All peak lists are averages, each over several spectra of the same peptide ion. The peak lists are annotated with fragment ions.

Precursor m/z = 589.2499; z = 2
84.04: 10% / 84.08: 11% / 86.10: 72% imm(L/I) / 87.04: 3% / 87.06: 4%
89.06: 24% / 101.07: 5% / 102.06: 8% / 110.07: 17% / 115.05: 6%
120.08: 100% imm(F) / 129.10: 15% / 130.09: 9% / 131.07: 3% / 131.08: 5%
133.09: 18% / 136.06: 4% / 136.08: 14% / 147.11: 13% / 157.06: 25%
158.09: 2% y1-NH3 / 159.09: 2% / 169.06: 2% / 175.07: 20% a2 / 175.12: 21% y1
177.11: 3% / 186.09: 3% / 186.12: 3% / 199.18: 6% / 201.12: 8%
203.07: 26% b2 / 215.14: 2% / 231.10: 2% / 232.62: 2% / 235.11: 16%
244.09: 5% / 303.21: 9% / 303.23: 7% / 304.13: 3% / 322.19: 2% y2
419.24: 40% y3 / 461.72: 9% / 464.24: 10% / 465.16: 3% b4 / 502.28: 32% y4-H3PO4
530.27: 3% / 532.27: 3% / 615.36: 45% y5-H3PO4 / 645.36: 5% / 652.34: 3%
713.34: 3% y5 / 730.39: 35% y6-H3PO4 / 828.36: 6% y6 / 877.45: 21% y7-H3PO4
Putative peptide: SDFDLT(ph)PFR
Match probability: 0.99
Close rivals: none in contention
PTMs: phosphorylation on T6; Chemical formula: C50H73N12O19P; Theoretical neutral mass: 1176.4853 Da; Matched intensity: 59%; Protein: N-methyl-L-tryptophan oxidase (solA, P40874)

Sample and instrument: In terms of species, the sample is from Escherichia coli. Peptide fragmentation: HCD.